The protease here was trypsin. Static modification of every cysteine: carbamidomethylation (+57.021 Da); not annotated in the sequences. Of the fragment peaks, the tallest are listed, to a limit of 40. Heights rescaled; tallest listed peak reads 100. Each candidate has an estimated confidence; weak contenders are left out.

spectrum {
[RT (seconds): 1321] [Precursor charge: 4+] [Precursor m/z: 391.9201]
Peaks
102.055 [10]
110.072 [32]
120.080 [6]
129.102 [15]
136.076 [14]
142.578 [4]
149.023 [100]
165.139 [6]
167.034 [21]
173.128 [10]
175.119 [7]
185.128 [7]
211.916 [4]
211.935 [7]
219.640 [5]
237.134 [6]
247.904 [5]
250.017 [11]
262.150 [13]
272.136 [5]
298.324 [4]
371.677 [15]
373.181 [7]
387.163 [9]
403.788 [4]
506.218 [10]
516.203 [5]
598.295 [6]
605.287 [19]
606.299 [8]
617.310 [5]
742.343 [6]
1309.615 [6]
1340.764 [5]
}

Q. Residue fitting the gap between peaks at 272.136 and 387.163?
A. The residue matching the gap of 115.027 is aspartate (D), residue mass 115.027.

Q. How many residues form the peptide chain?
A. Number of residues: 13.

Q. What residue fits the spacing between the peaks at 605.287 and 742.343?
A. The spacing of 137.056 matches histidine (H), whose residue mass is 137.059.

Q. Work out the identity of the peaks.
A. 175.12 [y1 +R], 262.15 [y2 +S], 506.22 [y4 +DE], 605.29 [y5 +V], 742.34 [y6 +H], 371.68 [y6^2], 272.14 [b2 +N[+0.9840]R], 387.16 [b3 +D], 516.20 [b4 +E], 373.18 [y3-18], 102.06 [immonium E], 110.07 [immonium H], 136.08 [immonium Y]

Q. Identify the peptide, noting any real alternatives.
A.
1. N[+0.9840]RDEGSYHVDESR - 0.98

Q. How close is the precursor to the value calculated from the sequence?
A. The calculated m/z is 391.9210, so the error is -2.3 ppm.